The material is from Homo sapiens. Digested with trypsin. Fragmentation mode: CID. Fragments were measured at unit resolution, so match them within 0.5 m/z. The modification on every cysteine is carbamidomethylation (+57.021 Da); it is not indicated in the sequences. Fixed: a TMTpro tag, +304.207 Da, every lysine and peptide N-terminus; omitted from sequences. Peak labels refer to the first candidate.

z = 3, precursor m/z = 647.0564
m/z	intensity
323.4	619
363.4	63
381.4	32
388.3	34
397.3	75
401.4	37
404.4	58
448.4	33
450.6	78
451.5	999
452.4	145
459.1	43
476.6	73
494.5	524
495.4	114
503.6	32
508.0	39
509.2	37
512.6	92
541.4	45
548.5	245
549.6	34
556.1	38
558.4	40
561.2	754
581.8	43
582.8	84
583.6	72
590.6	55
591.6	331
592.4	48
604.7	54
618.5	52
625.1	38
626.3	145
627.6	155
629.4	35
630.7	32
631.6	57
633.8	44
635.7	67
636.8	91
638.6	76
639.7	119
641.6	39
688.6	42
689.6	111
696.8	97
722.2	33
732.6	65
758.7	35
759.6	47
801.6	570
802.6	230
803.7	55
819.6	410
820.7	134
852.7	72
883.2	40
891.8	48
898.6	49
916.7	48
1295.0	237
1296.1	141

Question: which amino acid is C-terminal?
That is lysine (K).

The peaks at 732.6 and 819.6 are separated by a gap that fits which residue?
Taking the difference yields 87.0, in agreement with serine (S), residue mass 87.0.

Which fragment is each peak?
451.5 = y1 | 548.5 = y2 | 323.4 = y3++ | 758.7 = y4 | 512.6 = y7++ | 561.2 = y8++ | 604.7 = y9++ | 404.4 = b1 | 618.5 = b3 | 732.6 = b4 | 819.6 = b5 | 916.7 = b6 | 459.1 = b6++ | 556.1 = b8++ | 591.6 = b9++ | 1295.0 = b10 | 696.8 = b11++ | 627.6 = y3-H2O | 801.6 = b5-H2O | 898.6 = b6-H2O | 582.8 = b9-H2O++ | 590.6 = a3 | 452.4 = y1 13C | 549.6 = y2 13C | 802.6 = b5-H2O 13C | 820.7 = b5 13C | 1296.1 = b10 13C

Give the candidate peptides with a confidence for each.
VVDNSPPPALPPK - confident

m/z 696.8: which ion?
The ion b11++ accounts for m/z 696.8: the first 11 residues (VVDNSPPPALP), charge 2+.

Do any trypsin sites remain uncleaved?
No missed sites.

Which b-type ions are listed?
b1, b3, b4, b5, b6, b8, b9, b10 and b11.